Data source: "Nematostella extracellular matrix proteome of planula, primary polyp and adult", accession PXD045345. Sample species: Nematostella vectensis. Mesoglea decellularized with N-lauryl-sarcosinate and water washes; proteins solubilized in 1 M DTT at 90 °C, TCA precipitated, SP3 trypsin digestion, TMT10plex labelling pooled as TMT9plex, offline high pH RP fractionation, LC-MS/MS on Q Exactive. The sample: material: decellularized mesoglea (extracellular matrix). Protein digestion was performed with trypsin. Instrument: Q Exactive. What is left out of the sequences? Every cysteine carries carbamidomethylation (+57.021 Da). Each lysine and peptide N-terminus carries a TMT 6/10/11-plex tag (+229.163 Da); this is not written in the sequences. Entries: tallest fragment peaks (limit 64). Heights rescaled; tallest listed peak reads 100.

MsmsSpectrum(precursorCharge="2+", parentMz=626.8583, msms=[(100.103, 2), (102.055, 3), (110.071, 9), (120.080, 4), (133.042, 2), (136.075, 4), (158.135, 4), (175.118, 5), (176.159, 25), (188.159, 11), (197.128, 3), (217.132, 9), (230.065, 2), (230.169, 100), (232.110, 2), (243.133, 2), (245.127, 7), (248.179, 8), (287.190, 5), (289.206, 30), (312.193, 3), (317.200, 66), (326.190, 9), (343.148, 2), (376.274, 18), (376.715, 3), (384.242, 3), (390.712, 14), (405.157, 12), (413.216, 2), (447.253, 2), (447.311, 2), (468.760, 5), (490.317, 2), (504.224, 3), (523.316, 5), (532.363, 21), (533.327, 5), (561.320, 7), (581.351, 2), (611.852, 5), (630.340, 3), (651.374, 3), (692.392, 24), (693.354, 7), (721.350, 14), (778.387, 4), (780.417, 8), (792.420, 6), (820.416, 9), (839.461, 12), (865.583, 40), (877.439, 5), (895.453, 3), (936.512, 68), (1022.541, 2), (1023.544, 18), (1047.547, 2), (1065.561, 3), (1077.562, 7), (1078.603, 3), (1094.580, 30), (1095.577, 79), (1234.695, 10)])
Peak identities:
  376.274 y1 +K
  532.363 y3 +VG
  692.392 y4 +C
  839.461 y5 +F
  936.512 y6 +P
  468.760 y6^2+
  317.200 b1 +S
  561.320 b3 +PF
  721.350 b4 +C
  820.416 b5 +V
  877.439 b6 +G
  289.206 a1
  533.327 a3
  693.354 a4
  792.420 a5
  405.157 internal-PFC
  504.224 internal-PFCV
  120.080 Imm-F
  133.042 Imm-C(cam)
  230.169 whole tag
Assignment: SPFCVGK, probability 99%
Modified residues: only the fixed ones
Calculated mass: 1251.7051 Da
Mass error: -2.5 ppm
Explained intensity: 53%
Backbone bonds with an ion: 6 of 6
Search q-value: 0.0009
Source protein: Chitin-binding type-2 domain-containing protein (NEMVEDRAFT_v1g180912, A7RQV4)